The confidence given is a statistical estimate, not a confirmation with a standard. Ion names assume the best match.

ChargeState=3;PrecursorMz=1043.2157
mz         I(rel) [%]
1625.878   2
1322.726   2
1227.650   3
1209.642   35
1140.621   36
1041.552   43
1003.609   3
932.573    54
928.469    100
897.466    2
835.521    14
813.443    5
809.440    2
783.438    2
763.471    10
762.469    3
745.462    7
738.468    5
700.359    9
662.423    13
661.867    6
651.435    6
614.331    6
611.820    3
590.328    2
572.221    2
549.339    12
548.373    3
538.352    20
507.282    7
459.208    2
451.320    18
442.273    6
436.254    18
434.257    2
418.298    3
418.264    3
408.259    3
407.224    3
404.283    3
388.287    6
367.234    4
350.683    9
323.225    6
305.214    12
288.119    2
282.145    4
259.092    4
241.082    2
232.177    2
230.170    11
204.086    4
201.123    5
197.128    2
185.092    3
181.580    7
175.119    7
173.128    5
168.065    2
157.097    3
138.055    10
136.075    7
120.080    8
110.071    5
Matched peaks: {"451.320": "y1+ +K[TMTpro]", "538.352": "y2+ +S", "651.435": "y3+ +I", "738.468": "y4+ +S", "835.521": "y5+ +P", "418.264": "y5++", "932.573": "y6+ +P", "1003.609": "y7+ +A", "442.273": "b1+ +[TMTpro]-H", "700.359": "b3+ +EE", "350.683": "b3++", "813.443": "b4+ +I", "407.224": "b4++", "928.469": "b5+ +D", "1041.552": "b6+ +L", "1140.621": "b7+ +V", "1227.650": "b8+ +S", "614.331": "b8++", "1209.642": "b8-H2O+", "1322.726": "b9-H2O+", "661.867": "b9-H2O++", "157.097": "int PS-CO", "173.128": "int SL-CO", "185.092": "int PS", "201.123": "int SL", "241.082": "int EE-H2O", "259.092": "int EE", "282.145": "int PPS", "288.119": "int SEA", "459.208": "int SLEE", "110.071": "imm(H)", "120.080": "imm(F)", "136.075": "imm(Y)", "305.214": "whole tag"}
Proposed peptides:
  [TMTpro]-HEEIDLVSLEEFYSEAPPSISK[TMTpro] (confidence 0.99)
Elemental formula: C129[13C]14H221N27[15N]4O46; Calculated mass: 3126.6258 Da; Precursor error: -0.2 ppm; From protein: THO complex subunit 5 homolog (Thoc5, Q8BKT7); Protein positions: 154-175; Protein's organism: Mus musculus; Order taken from the database: L9-E15

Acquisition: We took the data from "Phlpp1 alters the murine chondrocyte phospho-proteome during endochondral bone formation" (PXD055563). The material is from Mus musculus. Experimental condition: material: chondrocytes; extract: total protein (unenriched); fraction: 07. Proteins were digested with trypsin. The instrument used was Orbitrap Fusion Lumos.